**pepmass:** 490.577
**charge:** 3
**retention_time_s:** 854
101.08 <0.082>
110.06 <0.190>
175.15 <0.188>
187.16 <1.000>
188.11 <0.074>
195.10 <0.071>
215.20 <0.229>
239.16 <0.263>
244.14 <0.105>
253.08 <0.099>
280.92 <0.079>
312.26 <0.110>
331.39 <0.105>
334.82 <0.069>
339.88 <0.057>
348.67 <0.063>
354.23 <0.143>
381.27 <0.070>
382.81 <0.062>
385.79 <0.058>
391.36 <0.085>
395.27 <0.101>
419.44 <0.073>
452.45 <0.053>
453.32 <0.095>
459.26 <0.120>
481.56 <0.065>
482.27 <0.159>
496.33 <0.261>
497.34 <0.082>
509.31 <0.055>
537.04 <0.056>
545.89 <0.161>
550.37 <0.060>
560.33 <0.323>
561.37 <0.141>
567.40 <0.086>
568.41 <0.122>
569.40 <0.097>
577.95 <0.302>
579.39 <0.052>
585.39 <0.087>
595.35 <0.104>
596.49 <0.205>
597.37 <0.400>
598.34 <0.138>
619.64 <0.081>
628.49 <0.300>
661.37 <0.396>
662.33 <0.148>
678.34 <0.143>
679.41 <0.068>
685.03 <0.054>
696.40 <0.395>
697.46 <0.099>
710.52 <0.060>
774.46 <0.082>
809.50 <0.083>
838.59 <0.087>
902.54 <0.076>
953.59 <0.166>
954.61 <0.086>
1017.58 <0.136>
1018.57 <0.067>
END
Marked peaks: 187.16 [a2], 661.37 [y5], 696.40 [b6], 560.33 [y4], 577.95 [y9²⁺], 628.49 [y10²⁺], 215.20 [b2], 110.06 [imm(H)], 175.15 [y1], 662.33 [y5+i], 678.34 [b6-H2O], 561.37 [y4+i], 1017.58 [y8], 568.41 [b5], 459.26 [y3], 312.26 [y2], 331.39 [y5²⁺], 697.46 [b6+i], 453.32 [b4], 809.50 [b7], 774.46 [y6], 280.92 [y4²⁺], 902.54 [y7], 419.44 [y10³⁺], 679.41 [b6-H2O+i], 1018.57 [y8+i], 348.67 [b6²⁺], 550.37 [b5-H2O], 509.31 [y8²⁺], 685.03 [y11²⁺]
Putative peptide: TLTHDQITTM(+15.99)HR
Certainty: 99%
Cleavages seen: 11 of 11
Source protein: Rhoptry metalloprotease toxolysin TLN1 (TLN1, S8G9G0)
Taxon: Toxoplasma gondii
Measured neutral mass: 1468.709 Da
Order not shown by the fragments: none

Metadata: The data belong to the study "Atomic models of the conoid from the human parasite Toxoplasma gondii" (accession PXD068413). The sample is from Toxoplasma gondii. Cleavage enzyme: trypsin. The peptides were measured on Orbitrap Eclipse. Fragment m/z values are accurate only to about 0.5.